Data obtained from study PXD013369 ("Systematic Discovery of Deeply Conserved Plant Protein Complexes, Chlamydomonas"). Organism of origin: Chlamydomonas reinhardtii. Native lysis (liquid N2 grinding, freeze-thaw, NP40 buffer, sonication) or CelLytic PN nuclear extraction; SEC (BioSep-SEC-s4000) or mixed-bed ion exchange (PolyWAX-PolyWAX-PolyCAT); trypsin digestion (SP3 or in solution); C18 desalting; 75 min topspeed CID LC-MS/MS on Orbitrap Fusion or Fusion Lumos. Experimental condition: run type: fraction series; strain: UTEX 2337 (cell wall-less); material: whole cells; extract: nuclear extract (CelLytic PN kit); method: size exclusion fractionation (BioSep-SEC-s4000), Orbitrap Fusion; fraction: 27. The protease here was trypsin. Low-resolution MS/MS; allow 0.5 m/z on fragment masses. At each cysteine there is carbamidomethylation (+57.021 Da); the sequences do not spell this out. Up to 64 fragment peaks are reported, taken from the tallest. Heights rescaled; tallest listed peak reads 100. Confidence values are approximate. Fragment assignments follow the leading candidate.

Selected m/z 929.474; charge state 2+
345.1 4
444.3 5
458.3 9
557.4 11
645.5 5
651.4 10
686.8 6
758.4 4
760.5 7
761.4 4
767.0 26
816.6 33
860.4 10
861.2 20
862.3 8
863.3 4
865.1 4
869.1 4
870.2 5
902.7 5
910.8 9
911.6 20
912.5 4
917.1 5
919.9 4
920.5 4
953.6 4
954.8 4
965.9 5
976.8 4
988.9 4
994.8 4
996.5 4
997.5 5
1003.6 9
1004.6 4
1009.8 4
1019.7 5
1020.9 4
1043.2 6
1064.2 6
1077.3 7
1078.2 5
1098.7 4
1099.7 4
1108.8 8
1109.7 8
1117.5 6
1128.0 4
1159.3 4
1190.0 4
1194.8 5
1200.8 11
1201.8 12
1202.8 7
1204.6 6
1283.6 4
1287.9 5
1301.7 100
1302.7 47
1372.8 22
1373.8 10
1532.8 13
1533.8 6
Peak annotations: 645.5 y(5)+; 760.5 y(6)+; 861.2 y(7)+; 1003.6 y(9)+; 1117.5 y(10)+; 1204.6 y(11)+; 1301.7 y(12)+; 651.4 y(12)++; 1372.8 y(13)+; 1532.8 y(14)+; 767.0 y(14)++; 816.6 y(15)++; 557.4 b(5)+; 997.5 b(10)+; 1098.7 b(11)+; 1283.6 y(12)-H2O+; 458.3 a(4)+; 920.5 parent-H2O++; 761.4 y(6)+ 13C; 862.3 y(7)+ 13C; 1004.6 y(9)+ 13C; 1302.7 y(12)+ 13C; 1373.8 y(13)+ 13C; 1533.8 y(14)+ 13C
Candidate: ILVCAPSNAATDELLDR 99%
Chemical formula: C78H132N22O28S
Calculated monoisotopic mass: 1856.9302 Da
Protein's organism: Chlamydomonas reinhardtii
Residues whose order the peaks leave open: E13-R17